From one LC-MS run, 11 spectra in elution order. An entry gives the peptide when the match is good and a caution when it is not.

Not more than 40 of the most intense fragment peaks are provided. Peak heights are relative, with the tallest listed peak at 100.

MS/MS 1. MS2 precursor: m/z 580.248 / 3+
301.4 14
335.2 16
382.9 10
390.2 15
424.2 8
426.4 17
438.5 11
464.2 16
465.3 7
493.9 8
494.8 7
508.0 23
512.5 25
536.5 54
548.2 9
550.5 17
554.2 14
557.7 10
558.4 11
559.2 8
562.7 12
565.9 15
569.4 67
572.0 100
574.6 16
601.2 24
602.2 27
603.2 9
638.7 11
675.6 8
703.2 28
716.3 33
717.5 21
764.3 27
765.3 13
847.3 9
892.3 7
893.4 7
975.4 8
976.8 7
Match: [+229.1629]-C[+57.0215]PN[+0.9840]NMQYHEC[+57.0215]R 0.95
Modified residues: a TMT 6/10/11-plex tag on the N-terminus, carbamidomethylation on C1, deamidation on N3 and carbamidomethylation on C10; Explained intensity: 51%; Protein: Mucin-5AC (MUC5AC, P98088); Neutral mass: 1737.722 Da; Order not shown by the fragments: P2-N3, C10-R11
Fragment ions:
335.2	y2
464.2	y3
601.2	y4
764.3	y5
382.9	y5^2
892.3	y6
512.5	y7^2
569.4	y8^2
675.6	y10^2
390.2	b1
602.2	b3
716.3	b4
847.3	b5
424.2	b5^2
975.4	b6
638.7	b8^2
703.2	b9^2
574.6	prec-H2O^3
465.3	y3+i
603.2	b3+i
765.3	y5+i

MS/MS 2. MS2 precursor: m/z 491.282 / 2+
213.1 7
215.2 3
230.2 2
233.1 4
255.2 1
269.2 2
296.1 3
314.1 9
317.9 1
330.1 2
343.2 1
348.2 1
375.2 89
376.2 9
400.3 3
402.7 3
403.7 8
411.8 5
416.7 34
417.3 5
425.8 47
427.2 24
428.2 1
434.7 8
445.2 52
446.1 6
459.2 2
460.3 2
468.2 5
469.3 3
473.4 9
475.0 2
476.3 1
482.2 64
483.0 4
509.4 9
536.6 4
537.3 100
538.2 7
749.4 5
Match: [+229.1629]-LGHPDTL 0.99
Modified residues: a TMT 6/10/11-plex tag on the N-terminus; Explained intensity: 75%; Protein: Protein S100-A9 (S100A9, P06702); Neutral mass: 980.549 Da; Order not shown by the fragments: none
Fragment ions:
233.1	y2
348.2	y3
445.2	y4
343.2	b1
400.3	b2
537.3	b3
749.4	b5
375.2	b5^2
425.8	b6^2
427.2	y4-H2O
509.4	a3
482.2	prec-H2O^2
428.2	y4-H2O+i
446.1	y4+i
538.2	b3+i

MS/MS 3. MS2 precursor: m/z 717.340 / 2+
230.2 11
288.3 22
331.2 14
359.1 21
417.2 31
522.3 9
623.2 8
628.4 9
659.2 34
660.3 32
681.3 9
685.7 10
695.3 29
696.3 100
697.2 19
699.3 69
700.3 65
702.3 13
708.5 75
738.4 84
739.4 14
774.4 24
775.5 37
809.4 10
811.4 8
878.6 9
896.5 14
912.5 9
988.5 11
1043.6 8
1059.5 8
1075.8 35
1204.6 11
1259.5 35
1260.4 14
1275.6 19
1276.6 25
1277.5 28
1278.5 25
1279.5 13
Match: [+229.1629]-EYTDASFTN[+0.9840]R 0.98
Modified residues: a TMT 6/10/11-plex tag on the N-terminus and deamidation on N9; Explained intensity: 43%; Protein: Ceruloplasmin (CP, P00450); Neutral mass: 1432.665 Da; Order not shown by the fragments: T8-N9
Fragment ions:
696.3	y6
811.4	y7
912.5	y8
359.1	b1
522.3	b2
623.2	b3
738.4	b4
809.4	b5
896.5	b6
1043.6	b7
1259.5	b9
331.2	a1
708.5	prec-H2O^2
697.2	y6+i
739.4	b4+i
1260.4	b9+i

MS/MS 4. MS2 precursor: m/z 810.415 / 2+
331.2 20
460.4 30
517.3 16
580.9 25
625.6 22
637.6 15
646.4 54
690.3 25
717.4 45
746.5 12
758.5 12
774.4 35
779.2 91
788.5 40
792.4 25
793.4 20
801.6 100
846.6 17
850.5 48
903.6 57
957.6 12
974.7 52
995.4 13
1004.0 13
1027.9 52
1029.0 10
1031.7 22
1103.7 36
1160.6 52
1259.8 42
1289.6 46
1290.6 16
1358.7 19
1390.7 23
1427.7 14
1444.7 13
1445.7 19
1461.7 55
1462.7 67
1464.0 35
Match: [+229.1629]-TWEQQ[+0.9840]QEVVSR 0.98
Modified residues: a TMT 6/10/11-plex tag on the N-terminus and deamidation on Q5; Explained intensity: 54%; Protein: Drebrin-like protein (DBNL, Q9UJU6); Neutral mass: 1618.815 Da; Order not shown by the fragments: none
Fragment ions:
460.4	y4
717.4	y6
846.6	y7
974.7	y8
1103.7	y9
1289.6	y10
331.2	b1
517.3	b2
646.4	b3
774.4	b4
903.6	b5
1031.7	b6
1160.6	b7
1259.8	b8
1358.7	b9
1445.7	b10
957.6	y8-NH3
1427.7	b10-H2O
746.5	a4
801.6	prec-H2O^2
1290.6	y10+i

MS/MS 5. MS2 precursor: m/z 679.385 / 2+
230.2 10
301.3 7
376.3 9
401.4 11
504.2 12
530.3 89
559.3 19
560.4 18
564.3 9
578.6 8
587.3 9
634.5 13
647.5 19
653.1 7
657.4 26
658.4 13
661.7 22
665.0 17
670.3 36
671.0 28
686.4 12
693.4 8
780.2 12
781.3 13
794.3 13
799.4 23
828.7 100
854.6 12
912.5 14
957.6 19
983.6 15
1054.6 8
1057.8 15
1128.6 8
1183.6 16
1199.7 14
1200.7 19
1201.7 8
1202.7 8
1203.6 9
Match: [+229.1629]-ANDGVLLAAER 0.99
Modified residues: a TMT 6/10/11-plex tag on the N-terminus; Explained intensity: 48%; Protein: Proteasome subunit alpha type-4 (PSMA4, P25789); Neutral mass: 1356.755 Da; Order not shown by the fragments: N2-D3
Fragment ions:
828.7	y8
301.3	b1
530.3	b3
587.3	b4
686.4	b5
799.4	b6
912.5	b7
983.6	b8
1054.6	b9
1183.6	b10
559.3	y5 or a4
670.3	prec-H2O^2

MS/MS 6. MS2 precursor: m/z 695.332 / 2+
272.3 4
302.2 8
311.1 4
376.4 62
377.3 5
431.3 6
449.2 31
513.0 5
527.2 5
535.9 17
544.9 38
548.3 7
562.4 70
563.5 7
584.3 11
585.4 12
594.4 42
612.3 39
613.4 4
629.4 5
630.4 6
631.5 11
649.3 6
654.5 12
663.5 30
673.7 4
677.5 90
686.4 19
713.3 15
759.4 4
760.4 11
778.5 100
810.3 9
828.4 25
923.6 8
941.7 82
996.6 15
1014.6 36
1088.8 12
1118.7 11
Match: SDVM[+15.9949]YTDWK[+229.1629] 0.99
Modified residues: oxidation on M4 and a TMT 6/10/11-plex tag on K9; Explained intensity: 83%; Protein: Alpha-1-acid glycoprotein 2 (ORM2, P19652); Neutral mass: 1388.649 Da; Order not shown by the fragments: S1-D2
Fragment ions:
376.4	y1
562.4	y2
677.5	y3
778.5	y4
941.7	y5
1088.8	y6
544.9	y6^2
594.4	y7^2
302.2	b3
449.2	b4
612.3	b5
713.3	b6
828.4	b7
760.4	y4-H2O
923.6	y5-H2O
535.9	y6-H2O^2
585.4	y7-H2O^2
431.3	b4-H2O
810.3	b7-H2O
996.6	b8-H2O
584.3	a5
686.4	prec-H2O^2
377.3	y1+i
563.5	y2+i
613.4	b5+i

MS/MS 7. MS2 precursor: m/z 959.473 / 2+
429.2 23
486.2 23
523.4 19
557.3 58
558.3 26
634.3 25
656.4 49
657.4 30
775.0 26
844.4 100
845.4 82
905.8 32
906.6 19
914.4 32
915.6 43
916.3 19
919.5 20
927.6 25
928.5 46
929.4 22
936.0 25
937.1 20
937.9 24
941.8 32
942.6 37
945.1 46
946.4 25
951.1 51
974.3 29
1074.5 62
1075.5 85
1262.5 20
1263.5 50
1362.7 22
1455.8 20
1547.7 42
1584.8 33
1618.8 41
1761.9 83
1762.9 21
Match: [+229.1629]-AAGGAVC[+57.0215]EQ[+0.9840]PLGLEC[+57.0215]R 0.80; else something unlisted 0.20
Neutral mass: 1916.931 Da
Fragment ions:
634.3	y5
844.4	y7
1262.5	y10
429.2	b3
486.2	b4
557.3	b5
656.4	b6
1074.5	b9
558.3	b5+i

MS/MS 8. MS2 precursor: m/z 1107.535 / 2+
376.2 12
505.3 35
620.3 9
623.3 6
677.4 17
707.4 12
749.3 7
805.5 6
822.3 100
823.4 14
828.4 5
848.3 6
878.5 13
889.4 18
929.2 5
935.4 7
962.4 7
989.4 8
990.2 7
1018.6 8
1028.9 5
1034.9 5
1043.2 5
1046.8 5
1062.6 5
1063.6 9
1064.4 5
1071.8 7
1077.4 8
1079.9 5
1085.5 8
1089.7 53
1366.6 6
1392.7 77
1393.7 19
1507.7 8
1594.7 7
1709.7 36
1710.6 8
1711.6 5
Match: [+229.1629]-NSFEDPC[+57.0215]SLSVEN[+0.9840]EK[+229.1629] 0.99
Modified residues: a TMT 6/10/11-plex tag on the N-terminus, carbamidomethylation on C7, deamidation on N13 and a TMT 6/10/11-plex tag on K15; Explained intensity: 62%; Protein: Mucin-5AC (MUC5AC, P98088); Neutral mass: 2213.055 Da; Order not shown by the fragments: N1-E4, P6-L9
Fragment ions:
376.2	y1
505.3	y2
620.3	y3
749.3	y4
848.3	y5
935.4	y6
1392.7	y10
1507.7	y11
707.4	b4
822.3	b5
1366.6	b10
1594.7	b12
1709.7	b13
823.4	b5+i
1393.7	y10+i
1710.6	b13+i

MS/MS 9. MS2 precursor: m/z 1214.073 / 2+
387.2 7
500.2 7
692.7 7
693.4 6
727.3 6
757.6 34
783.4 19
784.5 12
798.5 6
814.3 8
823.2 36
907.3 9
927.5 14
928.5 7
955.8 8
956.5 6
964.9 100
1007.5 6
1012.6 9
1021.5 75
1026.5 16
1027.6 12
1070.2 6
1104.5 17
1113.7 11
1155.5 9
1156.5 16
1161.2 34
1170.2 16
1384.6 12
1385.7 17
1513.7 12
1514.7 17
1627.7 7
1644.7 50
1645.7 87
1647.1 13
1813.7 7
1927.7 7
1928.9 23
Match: [+229.1629]-SHC[+57.0215]IAEVENDEMPADLPSLA 0.99
Modified residues: a TMT 6/10/11-plex tag on the N-terminus and carbamidomethylation on C3; Explained intensity: 49%; Protein: Albumin (ALB, P02768); Neutral mass: 2426.131 Da; Order not shown by the fragments: S1-I4, N9-D10, P13-D15, P17-A20
Fragment ions:
387.2	y4
500.2	y5
783.4	y8
727.3	b4
798.5	b5
927.5	b6
1026.5	b7
1155.5	b8
1384.6	b10
692.7	b10^2
1513.7	b11
757.6	b11^2
1644.7	b12
823.2	b12^2
1927.7	b15
964.9	b15^2
1627.7	b12-NH3
784.5	y8+i
928.5	b6+i
1027.6	b7+i

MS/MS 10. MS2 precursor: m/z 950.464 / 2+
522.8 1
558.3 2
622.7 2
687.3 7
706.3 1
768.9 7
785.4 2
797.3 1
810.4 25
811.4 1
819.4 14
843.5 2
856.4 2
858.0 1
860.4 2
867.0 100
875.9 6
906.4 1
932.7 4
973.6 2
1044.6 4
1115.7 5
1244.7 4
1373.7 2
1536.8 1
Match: [+229.1629]-AQNSTELAAEEYTLM 0.90
Modified residues: a TMT 6/10/11-plex tag on the N-terminus; Explained intensity: 19%; Protein: Glutamate--cysteine ligase catalytic subunit (GCLC, P48506); Neutral mass: 1898.913 Da; Order not shown by the fragments: A1-E6, L14-M15
Fragment ions:
785.4	y6
860.4	b6
973.6	b7
1044.6	b8
1115.7	b9
1244.7	b10
1373.7	b11
1536.8	b12
819.4	b13^2
843.5	b6-NH3

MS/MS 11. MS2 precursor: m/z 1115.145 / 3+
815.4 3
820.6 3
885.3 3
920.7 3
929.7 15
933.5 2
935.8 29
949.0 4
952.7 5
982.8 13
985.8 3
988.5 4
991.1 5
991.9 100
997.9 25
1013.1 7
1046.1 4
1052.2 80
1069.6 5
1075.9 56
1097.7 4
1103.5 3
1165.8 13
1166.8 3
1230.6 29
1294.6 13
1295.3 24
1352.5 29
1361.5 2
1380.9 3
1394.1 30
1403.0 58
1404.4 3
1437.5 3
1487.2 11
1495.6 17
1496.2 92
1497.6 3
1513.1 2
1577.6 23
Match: [+229.1629]-YQEDTC[+57.0215]YGDAGSAFAVHDLEEDTWYAT 0.90
Modified residues: a TMT 6/10/11-plex tag on the N-terminus and carbamidomethylation on C6; Explained intensity: 42%; Protein: Haptoglobin (HP, P00738); Neutral mass: 3342.413 Da; Order not shown by the fragments: Y1-D9, A10-A15, V16-L19, A26-T27
Fragment ions:
885.3	y7
991.9	y18^2
933.5	b15^2
1165.8	b19^2
1294.6	b21^2
1352.5	b22^2
1403.0	b23^2
1495.6	b24^2
1577.6	b25^2
815.4	b13-H2O^2
982.8	b16^2 or y18-H2O^2
1394.1	b23-H2O^2 or b23-NH3^2

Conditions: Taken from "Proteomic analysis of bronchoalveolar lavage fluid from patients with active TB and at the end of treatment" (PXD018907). Taxonomy: Homo sapiens. Exploratory study of the host proteome in bronchoalveolar lavage fluid supernatant from tuberculosis patients, comparing active pretreatment TB cases with clinically cured patients at the end of standard 6-month therapy (one of whom later relapsed). All ten patient samples were multiplexed in a single TMT 10-plex set and fractionated into 10 fractions before LC-MS. Conditions of this sample: material: bronchoalveolar lavage fluid supernatant; mixed groups: active TB pretreatment and end of treatment in one TMT set; extract: albumin and IgG depleted, C18 StageTip fractionated peptides; fraction: fraction 2. Cleaved with trypsin. Instrument: Orbitrap Fusion Lumos; fragmentation: CID. Low-resolution MS/MS; allow 0.5 m/z on fragment masses.